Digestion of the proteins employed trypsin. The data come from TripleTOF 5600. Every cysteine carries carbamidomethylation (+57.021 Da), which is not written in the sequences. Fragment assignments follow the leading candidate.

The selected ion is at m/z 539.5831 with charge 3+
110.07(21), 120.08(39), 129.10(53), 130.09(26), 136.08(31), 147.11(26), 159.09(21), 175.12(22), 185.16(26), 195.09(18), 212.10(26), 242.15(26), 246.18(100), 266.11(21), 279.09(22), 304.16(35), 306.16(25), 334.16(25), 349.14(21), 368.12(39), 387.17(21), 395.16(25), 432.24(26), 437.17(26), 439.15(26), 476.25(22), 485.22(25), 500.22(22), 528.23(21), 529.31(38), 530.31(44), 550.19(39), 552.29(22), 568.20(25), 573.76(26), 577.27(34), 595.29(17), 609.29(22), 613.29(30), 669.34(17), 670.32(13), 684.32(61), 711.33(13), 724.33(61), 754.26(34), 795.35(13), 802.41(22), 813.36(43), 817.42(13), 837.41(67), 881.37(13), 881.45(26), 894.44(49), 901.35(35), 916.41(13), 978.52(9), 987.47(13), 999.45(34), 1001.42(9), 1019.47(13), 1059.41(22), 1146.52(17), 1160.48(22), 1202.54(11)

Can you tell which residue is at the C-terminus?
The residue is lysine (K).

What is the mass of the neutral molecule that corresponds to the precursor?
In daltons, 1615.727, from (m/z − 1.00728) × 3.

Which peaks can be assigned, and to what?
147.11 → y1
246.18 → y2
613.29 → y5
684.32 → y6
813.36 → y7
999.45 → y8
500.22 → y8^2
1146.52 → y9
573.76 → y9^2
212.10 → b2
129.10 → y1-18
130.09 → y1-17
595.29 → y5-18
334.16 → y6-17^2
795.35 → y7-18
368.12 → internal-HDD
439.15 → internal-AHDD
110.07 → imm. H
120.08 → imm. F
159.09 → imm. W

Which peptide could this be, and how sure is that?
1) NPTGTFWEAHDDVK, probability 99%

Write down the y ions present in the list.
y1, y2, y5, y6, y7, y8 and y9.

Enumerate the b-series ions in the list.
b2.

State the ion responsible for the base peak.
The ion at m/z 246.18 is y2, corresponding to the last 2 residues (VK), charge 1+.

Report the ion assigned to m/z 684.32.
m/z 684.32 represents y6, namely the last 6 residues (AHDDVK), charge 1+.